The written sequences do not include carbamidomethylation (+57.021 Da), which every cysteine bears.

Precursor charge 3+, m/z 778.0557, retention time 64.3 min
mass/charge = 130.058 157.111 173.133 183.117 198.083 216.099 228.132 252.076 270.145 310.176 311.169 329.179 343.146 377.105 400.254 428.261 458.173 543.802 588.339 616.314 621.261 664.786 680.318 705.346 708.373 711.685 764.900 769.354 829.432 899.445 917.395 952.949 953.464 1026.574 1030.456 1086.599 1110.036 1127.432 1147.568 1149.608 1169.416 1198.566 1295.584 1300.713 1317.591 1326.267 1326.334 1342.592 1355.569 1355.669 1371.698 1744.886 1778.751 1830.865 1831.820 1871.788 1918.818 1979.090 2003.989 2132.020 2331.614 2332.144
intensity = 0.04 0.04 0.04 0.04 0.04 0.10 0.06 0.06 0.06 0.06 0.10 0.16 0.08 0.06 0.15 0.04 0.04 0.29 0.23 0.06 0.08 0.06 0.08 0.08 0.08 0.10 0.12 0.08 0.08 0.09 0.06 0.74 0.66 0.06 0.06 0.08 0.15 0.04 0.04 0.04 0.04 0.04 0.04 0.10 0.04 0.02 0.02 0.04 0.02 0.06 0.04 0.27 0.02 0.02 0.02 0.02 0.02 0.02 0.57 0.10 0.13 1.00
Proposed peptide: ISQVCSELDVDGLRGDIVSNR (99%)
Mods: only the fixed ones
Molecular formula: C95H162N30O36S
Calculated mass: 2331.1489 Da
Cleavages seen: 11 of 20
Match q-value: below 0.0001
Stretches of unproven order: V10-D11, G12-D16, I17-R21
Peaks accounted for:
ion	m/z
SQ internal	216.099
QV internal	228.132
b3-H2O	311.169
b3	329.179
y10²⁺	543.802
y5	588.339
y13²⁺	708.373
y14²⁺	764.900
y15²⁺	829.432
b8-H2O	899.445
y17²⁺	952.949
y10	1086.599
y20²⁺	1110.036
y12	1300.713
y16	1744.886
y18	2003.989
y19	2132.020
precursor	2332.144

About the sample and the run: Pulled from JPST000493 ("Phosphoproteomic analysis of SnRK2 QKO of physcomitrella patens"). The study looks for phosphoproteins that act downstream of SnRK2 protein kinases in abscisic acid (ABA) signalling in the moss Physcomitrella patens. Phosphoproteomes of a SnRK2 quadruple knockout mutant were measured by label-free LC-MS/MS, presumably alongside wild type. The sample: organism: Physcomitrella patens. Cleavage enzyme: trypsin. The instrument in this experiment was TripleTOF 5600.